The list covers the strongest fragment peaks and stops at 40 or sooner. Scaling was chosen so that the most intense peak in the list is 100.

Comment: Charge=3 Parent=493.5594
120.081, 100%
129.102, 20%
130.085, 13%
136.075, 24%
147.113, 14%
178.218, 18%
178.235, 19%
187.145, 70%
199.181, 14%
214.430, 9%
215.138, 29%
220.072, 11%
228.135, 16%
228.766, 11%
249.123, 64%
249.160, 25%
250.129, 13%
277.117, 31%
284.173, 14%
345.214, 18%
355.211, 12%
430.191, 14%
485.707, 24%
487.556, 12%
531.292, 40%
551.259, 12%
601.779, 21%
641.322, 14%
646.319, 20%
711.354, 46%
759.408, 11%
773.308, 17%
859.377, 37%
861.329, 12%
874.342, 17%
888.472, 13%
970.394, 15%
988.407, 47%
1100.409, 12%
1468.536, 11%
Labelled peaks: Imm-F (120.081); y1-H2O (129.102); y1-NH3 (130.085); y1 (147.113); int TL-CO (187.145); int TL (215.138); a2 (249.123); b2 (277.117); y2 (284.173); y3 (355.211); y7^2 (430.191); y8-H2O^2 (485.707); parent-H2O^3 (487.556); y9^2 (551.259); y10^2 (601.779); y7 (859.377); y8 (988.407)
Top candidate: FETLESC[Carbamidomethyl]QEAHK
Confidence: high
Other candidates: none close
PTMs: carbamidomethylation on C7; Formula: C62H95N17O23S; Calculated mass: 1477.6507 Da; Error: +3.8 ppm; Explained intensity: 57%; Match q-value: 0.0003; Residues whose order the peaks leave open: F1-E2, S6-E9

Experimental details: Peptides were generated by digestion with trypsin. How were the spectra acquired? On Orbitrap Fusion Lumos, using HCD.